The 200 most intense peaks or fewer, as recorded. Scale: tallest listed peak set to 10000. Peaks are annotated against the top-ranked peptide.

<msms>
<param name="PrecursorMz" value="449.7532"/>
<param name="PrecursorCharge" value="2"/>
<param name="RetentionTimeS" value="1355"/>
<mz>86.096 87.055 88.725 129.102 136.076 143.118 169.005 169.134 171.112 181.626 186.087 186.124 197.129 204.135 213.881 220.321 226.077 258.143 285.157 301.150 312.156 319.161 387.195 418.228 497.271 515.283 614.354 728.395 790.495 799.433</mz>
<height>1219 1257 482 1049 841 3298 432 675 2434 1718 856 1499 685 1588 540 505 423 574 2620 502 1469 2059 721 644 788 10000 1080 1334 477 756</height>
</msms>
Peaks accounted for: y2 +GK at 204.135, y3 +D at 319.161, y4 +V at 418.228, y5 +P at 515.283, y5^2 at 258.143, y6 +V at 614.354, y7 +N at 728.395, y8 +A at 799.433, b2 +VA at 171.112, b3 +N at 285.157, y1-H2O at 129.102, y2-H2O at 186.124, y3-H2O at 301.150, y5-H2O at 497.271, a2 at 143.118, internal VP-CO at 169.134, internal AN at 186.087, internal VP at 197.129, internal PVD at 312.156, imm N at 87.055
Shortlist:
#1 VANVPVDGK: 0.99
Modifications: none; Chemical formula: C39H67N11O13; Precursor mass error: -0.1 ppm; Bonds covered: 7 of 8; Precursor neutral mass: 897.492 Da; Order taken from the database: G8-K9

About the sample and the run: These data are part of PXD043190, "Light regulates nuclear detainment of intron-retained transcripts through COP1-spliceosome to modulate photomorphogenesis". The sample is from Arabidopsis thaliana. Sample details: genotype: DCS2 overexpression (YFP tag); treatment: immunoprecipitation bait DCS2 (YFP tag). Proteolysis was carried out with trypsin. The peptide ions were fragmented by HCD; the mass spectrometer was Orbitrap Fusion.